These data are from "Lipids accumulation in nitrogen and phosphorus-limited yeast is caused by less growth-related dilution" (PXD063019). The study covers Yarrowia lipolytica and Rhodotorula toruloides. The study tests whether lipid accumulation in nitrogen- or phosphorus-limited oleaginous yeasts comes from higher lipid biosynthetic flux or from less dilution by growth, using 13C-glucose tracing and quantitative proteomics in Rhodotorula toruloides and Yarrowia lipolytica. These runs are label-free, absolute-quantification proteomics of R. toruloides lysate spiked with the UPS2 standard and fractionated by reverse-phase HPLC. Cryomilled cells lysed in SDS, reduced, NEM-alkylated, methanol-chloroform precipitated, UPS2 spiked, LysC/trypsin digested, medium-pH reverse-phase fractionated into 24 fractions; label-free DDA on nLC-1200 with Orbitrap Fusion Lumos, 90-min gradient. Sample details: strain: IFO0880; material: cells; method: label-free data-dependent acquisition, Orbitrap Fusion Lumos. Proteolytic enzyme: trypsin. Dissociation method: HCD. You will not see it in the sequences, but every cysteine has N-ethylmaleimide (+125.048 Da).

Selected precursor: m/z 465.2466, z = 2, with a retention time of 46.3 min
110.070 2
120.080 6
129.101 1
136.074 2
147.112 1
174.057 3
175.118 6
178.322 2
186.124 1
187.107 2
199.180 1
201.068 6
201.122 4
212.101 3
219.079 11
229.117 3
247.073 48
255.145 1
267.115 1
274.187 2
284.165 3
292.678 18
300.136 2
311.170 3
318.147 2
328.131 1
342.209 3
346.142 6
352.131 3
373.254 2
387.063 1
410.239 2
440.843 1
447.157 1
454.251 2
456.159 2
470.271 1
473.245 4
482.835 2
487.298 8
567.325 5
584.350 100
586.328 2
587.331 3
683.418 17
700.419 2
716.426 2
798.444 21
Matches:
1) MDVPNVVR (almost certain, 99%)
Molecular formula: C39H68N12O12S | Theoretical neutral mass: 928.4800 Da | Precursor error: -1.5 ppm | Bonds covered: 7 of 7 | Specificity: one end was not made by the enzyme | Order not fixed by the main ion series: none
Ions assigned: 175.118 is y1, 274.187 is y2, 373.254 is y3, 487.298 is y4, 584.350 is y5, 292.678 is y5²⁺, 683.418 is y6, 342.209 is y6²⁺, 798.444 is y7, 247.073 is b2, 346.142 is b3, 470.271 is y4-NH3, 567.325 is y5-NH3, 284.165 is y5-NH3²⁺, 328.131 is b3-H2O, 219.079 is a2, 318.147 is a3, 212.101 is internal PN, 311.170 is internal VPN, 410.239 is internal VPNV